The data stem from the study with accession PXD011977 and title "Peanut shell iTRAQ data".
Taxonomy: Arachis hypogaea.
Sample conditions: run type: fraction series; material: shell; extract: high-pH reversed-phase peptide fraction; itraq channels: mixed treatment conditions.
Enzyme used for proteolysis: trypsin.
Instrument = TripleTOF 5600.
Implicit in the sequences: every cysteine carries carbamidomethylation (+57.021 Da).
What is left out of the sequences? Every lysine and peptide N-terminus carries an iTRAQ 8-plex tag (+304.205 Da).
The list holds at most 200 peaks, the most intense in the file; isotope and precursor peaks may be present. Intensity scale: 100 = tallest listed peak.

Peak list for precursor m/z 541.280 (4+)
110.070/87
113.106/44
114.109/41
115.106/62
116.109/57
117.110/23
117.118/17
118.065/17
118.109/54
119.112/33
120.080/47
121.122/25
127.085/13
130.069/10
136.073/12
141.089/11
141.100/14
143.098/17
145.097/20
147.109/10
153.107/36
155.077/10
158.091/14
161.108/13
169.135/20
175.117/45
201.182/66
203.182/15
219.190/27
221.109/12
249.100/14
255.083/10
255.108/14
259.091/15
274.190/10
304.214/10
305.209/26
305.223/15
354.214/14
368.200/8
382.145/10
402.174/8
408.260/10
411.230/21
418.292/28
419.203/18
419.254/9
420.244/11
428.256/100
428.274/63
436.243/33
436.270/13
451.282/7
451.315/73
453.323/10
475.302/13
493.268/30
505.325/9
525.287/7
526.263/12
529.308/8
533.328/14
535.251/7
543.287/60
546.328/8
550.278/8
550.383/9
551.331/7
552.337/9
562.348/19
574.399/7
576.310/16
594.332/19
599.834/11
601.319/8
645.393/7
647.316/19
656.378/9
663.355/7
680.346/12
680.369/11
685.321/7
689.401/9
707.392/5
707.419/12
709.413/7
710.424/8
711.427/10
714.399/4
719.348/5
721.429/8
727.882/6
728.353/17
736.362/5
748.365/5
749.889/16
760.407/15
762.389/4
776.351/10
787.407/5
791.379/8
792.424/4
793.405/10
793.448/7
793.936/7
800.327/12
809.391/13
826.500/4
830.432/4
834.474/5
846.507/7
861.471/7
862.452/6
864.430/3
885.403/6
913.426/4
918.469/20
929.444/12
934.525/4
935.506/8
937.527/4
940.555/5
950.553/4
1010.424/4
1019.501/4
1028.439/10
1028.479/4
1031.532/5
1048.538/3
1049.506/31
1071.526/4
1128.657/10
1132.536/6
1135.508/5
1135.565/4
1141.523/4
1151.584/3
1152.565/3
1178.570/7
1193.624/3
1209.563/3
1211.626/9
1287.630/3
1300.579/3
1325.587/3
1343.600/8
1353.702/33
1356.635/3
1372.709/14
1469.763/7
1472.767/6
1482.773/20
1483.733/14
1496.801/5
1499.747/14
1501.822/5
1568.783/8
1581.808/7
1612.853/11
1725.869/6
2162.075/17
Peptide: MGTLIDRFDEHDGPVR, high
Modified residues: only the fixed ones
Intensity explained: 40%
Bond coverage: 10 of 15
Measured neutral mass: 2161.091 Da
Order taken from the database: M1-G2, I5-D6, R7-D9, G13-P14
Annotated peaks: 175.117 is y1, 274.190 is y2, 428.256 is y4, 543.287 is y5, 680.346 is y6, 809.391 is y7, 728.353 is y12++, 1568.783 is y13, 493.268 is b2, 594.332 is b3, 707.419 is b4, 935.506 is b6, 1353.702 is b9, 1482.773 is b10, 158.091 is y1-NH3, 354.214 is y3-NH3, 411.230 is y4-NH3, 525.287 is y5-H2O, 526.263 is y5-NH3, 791.379 is y7-H2O, 1209.563 is y10-H2O, 1325.587 is y11-NH3, 719.348 is y12-H2O++, 576.310 is b3-H2O, 689.401 is b4-H2O, 408.260 is a1, 419.203 is int. DRF, 110.070 is imm(H), 113.106 is reporter, 114.109 is reporter, 115.106 is reporter, 116.109 is reporter, 117.110 is reporter, 117.118 is reporter, 118.109 is reporter, 119.112 is reporter, 121.122 is reporter